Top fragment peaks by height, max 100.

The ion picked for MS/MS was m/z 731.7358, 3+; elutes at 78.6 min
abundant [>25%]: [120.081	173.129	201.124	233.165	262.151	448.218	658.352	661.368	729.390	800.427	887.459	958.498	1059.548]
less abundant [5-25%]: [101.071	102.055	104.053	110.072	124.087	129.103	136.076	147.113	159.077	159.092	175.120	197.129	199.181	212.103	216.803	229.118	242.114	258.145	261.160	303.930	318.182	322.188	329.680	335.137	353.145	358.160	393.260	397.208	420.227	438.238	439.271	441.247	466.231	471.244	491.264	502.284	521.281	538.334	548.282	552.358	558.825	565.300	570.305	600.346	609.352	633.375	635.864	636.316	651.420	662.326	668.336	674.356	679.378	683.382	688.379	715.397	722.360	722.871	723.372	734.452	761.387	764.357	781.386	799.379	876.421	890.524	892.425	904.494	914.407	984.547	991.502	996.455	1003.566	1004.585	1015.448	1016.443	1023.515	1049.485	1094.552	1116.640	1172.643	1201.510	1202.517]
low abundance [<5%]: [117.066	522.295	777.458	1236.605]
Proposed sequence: EPGSIVKPNVLTASAAPLADSR
How sure: high
Modified residues: none
Calculated mass: 2192.1801 Da
Precursor error: +2.5 ppm
Cleavages seen: 9 of 21
Taxon: Mus musculus
Order not shown by the fragments: E1-L11, P17-L18, A19-D20
Matched peaks: a1 102.055; y1 175.120; internal PGS 242.114; internal GSI 258.145; y2 262.151; y6^2+ 329.680; b4-H2O 353.145; internal PLAD 397.208; internal VKPN 439.271; y4 448.218; b5-H2O 466.231; y10-NH3^2+ 471.244; b10-H2O^2+ 502.284; b11-H2O^2+ 558.825; b6-H2O 565.300; b12-H2O^2+ 609.352; y6 658.352; b14-H2O^2+ 688.379; y7 729.390; y8 800.427; y9 887.459; b9-H2O 904.494; y10 958.498; b10-H2O 1003.566; y11 1059.548; b11-H2O 1116.640
Apparently also in the isolation window: DIELVMSQANVSR, charge 2, m/z 731.37; its peaks: b2 229.118; b3 358.160; y6 674.356; y7 761.387; y9 991.502

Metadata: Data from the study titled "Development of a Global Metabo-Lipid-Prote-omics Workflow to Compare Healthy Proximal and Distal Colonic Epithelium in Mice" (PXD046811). The specimen is from Mus musculus. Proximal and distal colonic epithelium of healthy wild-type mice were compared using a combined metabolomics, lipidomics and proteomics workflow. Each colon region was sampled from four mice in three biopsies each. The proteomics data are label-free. The sample: genotype: wild type; health: healthy. The peptides come from proteins digested with trypsin. Mass spectrometer: Q Exactive HF-X. Fragmentation method: HCD.